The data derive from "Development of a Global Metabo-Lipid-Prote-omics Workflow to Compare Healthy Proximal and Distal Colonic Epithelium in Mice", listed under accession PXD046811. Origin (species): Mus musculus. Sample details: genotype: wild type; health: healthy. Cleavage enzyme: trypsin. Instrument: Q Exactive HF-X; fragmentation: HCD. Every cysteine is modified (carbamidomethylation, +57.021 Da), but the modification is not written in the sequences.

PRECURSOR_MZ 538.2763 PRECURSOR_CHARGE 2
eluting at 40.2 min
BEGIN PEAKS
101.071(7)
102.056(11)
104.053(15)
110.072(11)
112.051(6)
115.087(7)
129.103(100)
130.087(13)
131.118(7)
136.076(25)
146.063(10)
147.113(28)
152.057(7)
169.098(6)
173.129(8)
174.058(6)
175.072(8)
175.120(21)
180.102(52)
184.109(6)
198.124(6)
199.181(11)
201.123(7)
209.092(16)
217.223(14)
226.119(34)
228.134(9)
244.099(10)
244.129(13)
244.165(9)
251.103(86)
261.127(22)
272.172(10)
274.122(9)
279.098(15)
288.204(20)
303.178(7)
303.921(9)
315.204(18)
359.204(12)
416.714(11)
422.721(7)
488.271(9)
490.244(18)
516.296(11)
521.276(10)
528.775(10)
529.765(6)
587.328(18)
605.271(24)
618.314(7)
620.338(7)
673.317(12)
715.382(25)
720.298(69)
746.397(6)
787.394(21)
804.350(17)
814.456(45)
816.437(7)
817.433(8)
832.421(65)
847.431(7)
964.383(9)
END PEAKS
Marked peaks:
* 147.11 = y1 +K
* 521.28 = y4 +STW
* 620.34 = y5 +V
* 832.42 = y7 +PD
* 416.71 = y7(2+)
* 244.13 = b2 +DK
* 129.10 = y1-H2O
* 130.09 = y1-NH3
* 226.12 = b2-H2O
* 529.77 = precursor-NH3(2+)
Proposed peptide: DKPDVSTWK, high
Modifications: none
Molecular formula: C48H74N12O16
Monoisotopic mass: 1074.5346 Da
Error: +3.2 ppm
Explained intensity: 26%
Backbone bonds with an ion: 4 of 8
Protein: Interferon regulatory factor 3 (Irf3, P70671)
Residues: 69-77
Order not fixed by the main ion series: D1-K2, P3-D4, S6-W8